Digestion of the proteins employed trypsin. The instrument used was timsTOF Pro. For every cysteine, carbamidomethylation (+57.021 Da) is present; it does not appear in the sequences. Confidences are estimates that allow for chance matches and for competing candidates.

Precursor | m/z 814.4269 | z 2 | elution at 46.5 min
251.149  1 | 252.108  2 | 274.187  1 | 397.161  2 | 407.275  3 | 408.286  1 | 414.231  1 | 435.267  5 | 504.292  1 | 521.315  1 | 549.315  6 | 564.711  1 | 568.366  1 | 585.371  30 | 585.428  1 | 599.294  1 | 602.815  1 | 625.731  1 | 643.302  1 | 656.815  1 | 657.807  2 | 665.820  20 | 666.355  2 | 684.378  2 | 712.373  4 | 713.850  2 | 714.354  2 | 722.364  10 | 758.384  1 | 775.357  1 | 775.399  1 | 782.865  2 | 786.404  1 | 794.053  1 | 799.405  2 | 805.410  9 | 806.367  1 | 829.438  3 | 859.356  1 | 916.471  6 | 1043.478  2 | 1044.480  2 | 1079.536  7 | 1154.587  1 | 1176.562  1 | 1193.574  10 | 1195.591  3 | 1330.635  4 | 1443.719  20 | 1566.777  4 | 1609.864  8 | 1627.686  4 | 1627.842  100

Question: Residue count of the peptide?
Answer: Peptide length = 14 residues.

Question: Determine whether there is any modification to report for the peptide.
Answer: The answer is no.

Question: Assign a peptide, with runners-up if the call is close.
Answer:
1) AILHNYSEDPITVR [0.99]

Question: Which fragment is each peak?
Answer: internal LH 251.149; internal HN 252.108; y2 274.187; a4 407.275; b4 435.267; a5 521.315; b5 549.315; y5 585.371; y11-H2O^2+ 656.815; y11^2+ 665.820; a6 684.378; b6 712.373; y12-NH3^2+ 713.850; y12-NH3^2+ isotope 714.354; y12^2+ 722.364; b7 799.405; precursor-H2O^2+ 805.410; y7 829.438; y8 916.471; b9 1043.478; b9 isotope 1044.480; y9 1079.536; y10-NH3 1176.562; y10 1193.574; y11 1330.635; y12 1443.719; precursor 1627.842